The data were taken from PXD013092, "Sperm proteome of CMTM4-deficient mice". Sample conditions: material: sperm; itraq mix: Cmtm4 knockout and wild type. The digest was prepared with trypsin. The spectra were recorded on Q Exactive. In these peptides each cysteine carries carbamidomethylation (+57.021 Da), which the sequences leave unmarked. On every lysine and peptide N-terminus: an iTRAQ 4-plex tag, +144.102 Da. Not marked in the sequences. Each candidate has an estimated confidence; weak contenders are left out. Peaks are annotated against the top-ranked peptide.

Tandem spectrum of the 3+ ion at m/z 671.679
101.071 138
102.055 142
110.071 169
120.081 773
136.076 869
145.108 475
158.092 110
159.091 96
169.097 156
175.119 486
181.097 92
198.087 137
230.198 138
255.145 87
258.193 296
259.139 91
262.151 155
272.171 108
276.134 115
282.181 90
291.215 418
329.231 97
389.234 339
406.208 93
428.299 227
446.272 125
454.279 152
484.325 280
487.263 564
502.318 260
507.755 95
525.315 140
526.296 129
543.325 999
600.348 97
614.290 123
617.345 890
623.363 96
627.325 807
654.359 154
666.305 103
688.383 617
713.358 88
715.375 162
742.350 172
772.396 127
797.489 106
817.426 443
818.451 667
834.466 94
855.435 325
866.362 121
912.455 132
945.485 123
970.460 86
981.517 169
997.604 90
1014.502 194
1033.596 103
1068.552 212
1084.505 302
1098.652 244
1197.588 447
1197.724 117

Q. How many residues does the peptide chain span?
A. Length: 16 residues.

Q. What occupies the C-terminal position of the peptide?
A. The residue is arginine (R).

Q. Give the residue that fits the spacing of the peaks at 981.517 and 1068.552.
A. Observed difference: 87.035. Matching residue: serine (S). Residue mass: 87.032.

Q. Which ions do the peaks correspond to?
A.
543.325  y5
617.345  b4
136.076  immonium Y
120.081  immonium F
818.451  y7
688.383  b5
175.119  y1
145.108  intact tag
817.426  b6
389.234  b2
258.193  b1
502.318  b3
1068.552  y9
1014.502  b8-H2O
981.517  y8
169.097  internal PA
262.151  y2
654.359  y6-NH3
102.055  immonium E
525.315  y5-H2O
230.198  a1
101.071  immonium Q
526.296  y5-NH3
446.272  y4
945.485  b7
276.134  internal FQ
158.092  y1-NH3
282.181  internal PAI

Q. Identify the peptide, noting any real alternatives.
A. LMIDAEQSYFQPAISR
Confidence in the match: near certain, 99%

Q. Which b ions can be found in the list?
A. b1, b2, b3, b4, b5, b6 and b7.